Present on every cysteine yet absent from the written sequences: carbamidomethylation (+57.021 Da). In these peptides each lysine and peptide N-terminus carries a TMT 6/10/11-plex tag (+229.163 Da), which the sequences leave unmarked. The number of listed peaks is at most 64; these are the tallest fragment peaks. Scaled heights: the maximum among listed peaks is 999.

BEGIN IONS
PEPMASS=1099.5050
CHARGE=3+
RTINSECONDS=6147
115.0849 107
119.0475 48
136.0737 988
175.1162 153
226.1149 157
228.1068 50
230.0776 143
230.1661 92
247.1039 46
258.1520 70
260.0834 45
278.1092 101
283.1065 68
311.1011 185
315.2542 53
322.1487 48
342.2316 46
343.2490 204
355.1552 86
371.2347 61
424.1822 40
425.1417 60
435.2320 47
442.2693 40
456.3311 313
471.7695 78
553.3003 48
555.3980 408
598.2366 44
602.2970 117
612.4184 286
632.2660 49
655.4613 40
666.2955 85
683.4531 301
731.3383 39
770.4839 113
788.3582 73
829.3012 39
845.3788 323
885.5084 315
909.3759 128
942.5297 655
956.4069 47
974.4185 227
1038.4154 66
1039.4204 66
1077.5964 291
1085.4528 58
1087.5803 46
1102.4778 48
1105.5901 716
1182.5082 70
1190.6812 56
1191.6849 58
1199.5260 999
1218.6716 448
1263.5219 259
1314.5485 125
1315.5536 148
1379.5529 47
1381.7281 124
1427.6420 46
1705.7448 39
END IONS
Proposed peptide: LLVGASDGYLYM[Oxidation]YNLDPQEGGECALM[Oxidation]R
How sure: 99%
Modified residues: oxidation on M12 and oxidation on M26
Calculated monoisotopic mass: 3295.5402 Da
Explained intensity: 92%
Backbone bonds with an ion: 18 of 26
Protein: WD repeat domain phosphoinositide-interacting protein 2 (Wipi2, Q80W47)
Neutral mass: 3295.493 Da
Order not shown by the fragments: M12-D16, P17-Q18, G20-E22, C23-A24
What each peak is:
y1: 175.1162
y2: 322.1487
y3: 435.2320
y5: 666.2955
y8: 909.3759
y9: 1038.4154
y11: 1263.5219
y11(2+): 632.2660
b1: 343.2490
b2: 456.3311
b3: 555.3980
b4: 612.4184
b5: 683.4531
b6: 770.4839
b7: 885.5084
b8: 942.5297
b9: 1105.5901
b10: 1218.6716
b11: 1381.7281
y2-64: 258.1520
y3-64: 371.2347
y4-64: 442.2693
y5-64: 602.2970
y6-64: 731.3383
y7-64: 788.3582
y8-64: 845.3788
y9-64: 974.4185
y10-64: 1102.4778
y11-64: 1199.5260
y12-64: 1314.5485
y13-64: 1427.6420
b9-18: 1087.5803
a1: 315.2542
a5: 655.4613
a9: 1077.5964
a10: 1190.6812
int(PQ): 226.1149
int(SDG): 260.0834
int(YN): 278.1092
int(YM[Oxidation]-28): 283.1065
int(YM[Oxidation]): 311.1011
int(PQE): 355.1552
int(LYM[Oxidation]): 424.1822
int(M[Oxidation]YN): 425.1417
int(PQEGGE): 598.2366
immonium Y: 136.0737
whole tag: 230.1661
y9+i: 1039.4204
a10+i: 1191.6849
y12-64+i: 1315.5536

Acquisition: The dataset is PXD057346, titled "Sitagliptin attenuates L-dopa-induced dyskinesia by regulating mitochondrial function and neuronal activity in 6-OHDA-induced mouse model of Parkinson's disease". The sample under study is from Mus musculus. Experimental condition: run type: fraction series; material: striatum; mixed conditions: vehicle + L-dopa and sitagliptin + L-dopa; fraction: fraction 01. The protein sample was treated with trypsin for digestion. The spectra come from Orbitrap Exploris 240, and fragmentation was by HCD.